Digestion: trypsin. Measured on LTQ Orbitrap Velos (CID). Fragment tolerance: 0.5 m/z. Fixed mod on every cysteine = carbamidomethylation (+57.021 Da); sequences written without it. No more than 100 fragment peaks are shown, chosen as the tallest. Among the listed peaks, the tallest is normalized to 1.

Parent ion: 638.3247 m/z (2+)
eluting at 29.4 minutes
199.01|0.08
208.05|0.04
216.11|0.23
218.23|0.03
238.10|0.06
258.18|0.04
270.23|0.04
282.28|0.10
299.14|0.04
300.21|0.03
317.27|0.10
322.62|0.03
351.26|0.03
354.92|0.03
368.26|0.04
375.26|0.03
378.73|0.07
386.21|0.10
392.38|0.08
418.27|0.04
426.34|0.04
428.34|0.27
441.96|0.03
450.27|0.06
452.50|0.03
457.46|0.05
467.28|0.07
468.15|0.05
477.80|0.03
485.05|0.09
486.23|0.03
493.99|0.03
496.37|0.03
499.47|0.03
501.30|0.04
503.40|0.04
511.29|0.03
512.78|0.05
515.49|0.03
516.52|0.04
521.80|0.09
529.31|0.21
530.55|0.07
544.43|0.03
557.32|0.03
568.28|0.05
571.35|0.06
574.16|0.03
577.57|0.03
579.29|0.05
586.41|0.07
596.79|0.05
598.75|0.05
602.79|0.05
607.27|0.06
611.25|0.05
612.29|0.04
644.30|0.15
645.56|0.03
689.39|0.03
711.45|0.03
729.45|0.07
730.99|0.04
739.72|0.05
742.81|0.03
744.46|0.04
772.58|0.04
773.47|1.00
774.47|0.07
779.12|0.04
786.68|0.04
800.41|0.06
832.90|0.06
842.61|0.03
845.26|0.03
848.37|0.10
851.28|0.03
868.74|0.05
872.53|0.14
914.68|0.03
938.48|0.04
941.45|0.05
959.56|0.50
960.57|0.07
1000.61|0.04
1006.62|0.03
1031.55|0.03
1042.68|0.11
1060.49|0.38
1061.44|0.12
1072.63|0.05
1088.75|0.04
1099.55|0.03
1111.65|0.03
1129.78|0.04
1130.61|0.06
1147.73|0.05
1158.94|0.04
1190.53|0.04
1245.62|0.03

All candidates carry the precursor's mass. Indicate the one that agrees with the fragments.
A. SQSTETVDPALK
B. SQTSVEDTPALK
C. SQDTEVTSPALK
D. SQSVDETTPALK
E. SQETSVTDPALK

B; SQTSVEDTPALK.

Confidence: 99%
Fragment annotation: y7 773.47; y9 959.56; y10 1060.49; y4 428.34; b2 216.11; y5 529.31; y6 644.30; y8 872.53; y10 isotope 1061.44; b8 848.37; b4-H2O 386.21; b3 317.27; y10-H2O++ 521.80; b2-NH3 199.01; y7 isotope 774.47; y9 isotope 960.57; b3-H2O 299.14; b5 503.40; b11-H2O 1111.65